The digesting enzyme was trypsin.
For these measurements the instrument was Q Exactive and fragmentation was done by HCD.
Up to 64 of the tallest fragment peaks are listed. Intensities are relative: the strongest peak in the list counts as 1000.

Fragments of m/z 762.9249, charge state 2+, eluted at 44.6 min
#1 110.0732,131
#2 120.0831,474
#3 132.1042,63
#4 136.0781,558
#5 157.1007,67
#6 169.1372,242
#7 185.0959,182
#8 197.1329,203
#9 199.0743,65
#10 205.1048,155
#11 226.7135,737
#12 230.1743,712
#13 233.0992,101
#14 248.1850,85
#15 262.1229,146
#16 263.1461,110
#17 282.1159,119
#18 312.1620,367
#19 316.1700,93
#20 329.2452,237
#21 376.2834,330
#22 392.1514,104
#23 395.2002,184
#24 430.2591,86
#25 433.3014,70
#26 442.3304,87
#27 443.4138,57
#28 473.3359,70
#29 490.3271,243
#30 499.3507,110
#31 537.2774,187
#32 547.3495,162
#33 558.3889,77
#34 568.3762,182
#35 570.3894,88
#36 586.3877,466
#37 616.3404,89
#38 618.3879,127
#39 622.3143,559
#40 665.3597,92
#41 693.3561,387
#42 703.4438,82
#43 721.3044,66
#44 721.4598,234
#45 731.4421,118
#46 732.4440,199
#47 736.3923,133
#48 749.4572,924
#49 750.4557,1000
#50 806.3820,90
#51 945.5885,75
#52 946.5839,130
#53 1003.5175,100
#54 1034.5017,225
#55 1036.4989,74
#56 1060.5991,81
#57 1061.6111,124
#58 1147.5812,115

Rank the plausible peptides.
{"(+229.16)-VLGSYPVDTTML": 0.99}

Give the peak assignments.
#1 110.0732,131 [unknown]
#2 120.0831,474 [unknown]
#3 132.1042,63 [y1]
#4 136.0781,558 [imm(Y)]
#5 157.1007,67 [unknown]
#6 169.1372,242 [unknown]
#7 185.0959,182 [unknown]
#8 197.1329,203 [unknown]
#9 199.0743,65 [unknown]
#10 205.1048,155 [unknown]
#11 226.7135,737 [unknown]
#12 230.1743,712 [tag ion]
#13 233.0992,101 [unknown]
#14 248.1850,85 [unknown]
#15 262.1229,146 [unknown]
#16 263.1461,110 [y2]
#17 282.1159,119 [unknown]
#18 312.1620,367 [internal PVD]
#19 316.1700,93 [unknown]
#20 329.2452,237 [b1]
#21 376.2834,330 [unknown]
#22 392.1514,104 [unknown]
#23 395.2002,184 [unknown]
#24 430.2591,86 [unknown]
#25 433.3014,70 [unknown]
#26 442.3304,87 [b2]
#27 443.4138,57 [unknown]
#28 473.3359,70 [unknown]
#29 490.3271,243 [unknown]
#30 499.3507,110 [b3]
#31 537.2774,187 [unknown]
#32 547.3495,162 [unknown]
#33 558.3889,77 [a4]
#34 568.3762,182 [b4-H2O]
#35 570.3894,88 [unknown]
#36 586.3877,466 [b4]
#37 616.3404,89 [unknown]
#38 618.3879,127 [unknown]
#39 622.3143,559 [unknown]
#40 665.3597,92 [unknown]
#41 693.3561,387 [unknown]
#42 703.4438,82 [unknown]
#43 721.3044,66 [unknown]
#44 721.4598,234 [a5]
#45 731.4421,118 [b5-H2O]
#46 732.4440,199 [unknown]
#47 736.3923,133 [unknown]
#48 749.4572,924 [b5]
#49 750.4557,1000 [unknown]
#50 806.3820,90 [unknown]
#51 945.5885,75 [b7]
#52 946.5839,130 [unknown]
#53 1003.5175,100 [unknown]
#54 1034.5017,225 [unknown]
#55 1036.4989,74 [unknown]
#56 1060.5991,81 [b8]
#57 1061.6111,124 [unknown]
#58 1147.5812,115 [unknown]